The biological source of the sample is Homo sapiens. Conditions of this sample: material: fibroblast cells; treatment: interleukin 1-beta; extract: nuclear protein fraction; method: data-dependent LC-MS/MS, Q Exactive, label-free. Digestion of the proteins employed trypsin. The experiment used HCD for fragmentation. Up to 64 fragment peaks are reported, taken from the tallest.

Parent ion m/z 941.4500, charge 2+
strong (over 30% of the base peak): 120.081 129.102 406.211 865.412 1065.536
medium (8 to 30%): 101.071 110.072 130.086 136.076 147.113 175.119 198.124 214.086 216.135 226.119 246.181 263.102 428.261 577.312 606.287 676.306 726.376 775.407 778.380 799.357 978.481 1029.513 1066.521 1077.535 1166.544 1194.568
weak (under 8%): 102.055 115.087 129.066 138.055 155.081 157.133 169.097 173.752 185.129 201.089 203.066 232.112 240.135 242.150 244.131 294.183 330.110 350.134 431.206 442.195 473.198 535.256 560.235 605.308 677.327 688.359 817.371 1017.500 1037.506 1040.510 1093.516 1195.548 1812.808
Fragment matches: y1 147.113, y2 246.181, y3 406.211, y4 535.256, y5 606.287, y6 677.327, y7 778.380, y8 865.412, y9 978.481, y10 1065.536, y11 1194.568, b4 473.198, b5 560.235, b7 817.371, b9 1017.500, y1-H2O 129.102, y1-NH3 130.086, b7-H2O 799.357, int(TAA-H2O) 226.119, int(TAA) 244.131, int(FDS) 350.134, immonium Q 101.071, immonium E 102.055, immonium F 120.081
Putative peptide: [-17.0265]-QVFDSKESLSTAAEC[+57.0215]VK
How sure: very strong
Alternative assignments: nothing close
Formula: C80H128N20O30S; Monoisotopic mass: 1880.8826 Da; Precursor error: +1.5 ppm; Protein's organism: Homo sapiens; Residues the ladder does not order: Q1-D4